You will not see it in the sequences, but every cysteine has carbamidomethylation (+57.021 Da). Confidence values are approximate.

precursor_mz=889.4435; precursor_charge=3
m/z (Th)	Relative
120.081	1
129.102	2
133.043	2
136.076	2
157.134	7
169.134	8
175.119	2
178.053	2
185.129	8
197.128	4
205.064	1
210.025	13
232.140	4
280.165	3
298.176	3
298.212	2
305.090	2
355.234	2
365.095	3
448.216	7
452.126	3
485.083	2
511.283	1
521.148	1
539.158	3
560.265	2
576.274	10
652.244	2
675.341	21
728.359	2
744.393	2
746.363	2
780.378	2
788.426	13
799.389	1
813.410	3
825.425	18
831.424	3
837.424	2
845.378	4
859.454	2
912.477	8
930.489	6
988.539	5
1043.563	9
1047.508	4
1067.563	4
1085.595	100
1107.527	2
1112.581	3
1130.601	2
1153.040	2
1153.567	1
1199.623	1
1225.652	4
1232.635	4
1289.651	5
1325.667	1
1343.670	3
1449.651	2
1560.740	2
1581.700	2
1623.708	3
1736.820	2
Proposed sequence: AIIGSSSQSVLSSCGM(+15.99)PVTIVQSEGR
How sure: firm
PTMs: oxidation on M16; Molecular formula: C109H188N32O41S2; Matched intensity: 75%; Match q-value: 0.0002; Source protein: Cyst specific protein CSP 21, putative (ACA1_075240, L8HFK9); Organism: Acanthamoeba castellanii
Ions assigned: 175.12 is y1; 232.14 is y2; 448.22 is y4; 576.27 is y5; 675.34 is y6; 788.43 is y7; 988.54 is y9; 1085.60 is y10; 1232.64 is y11; 1289.65 is y12; 1736.82 is y16; 185.13 is b2; 298.21 is b3; 355.23 is b4; 744.39 is b8; 831.42 is b9; 930.49 is b10; 1043.56 is b11; 1130.60 is b12; 1225.65 is y12-64; 511.28 is b6-18; 813.41 is b9-18; 912.48 is b10-18; 1199.62 is b13-18; 157.13 is a2; 169.13 is internal PV-28; 197.13 is internal PV; 205.06 is internal GM(+15.99); 280.17 is internal PVT-18; 298.18 is internal PVT; 305.09 is internal SCG; 365.10 is internal CGM(+15.99); 452.13 is internal SCGM(+15.99); 133.04 is immonium C(cam)

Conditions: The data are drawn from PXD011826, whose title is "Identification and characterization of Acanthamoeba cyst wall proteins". Taxon: Acanthamoeba castellanii str. Neff. Digested with trypsin.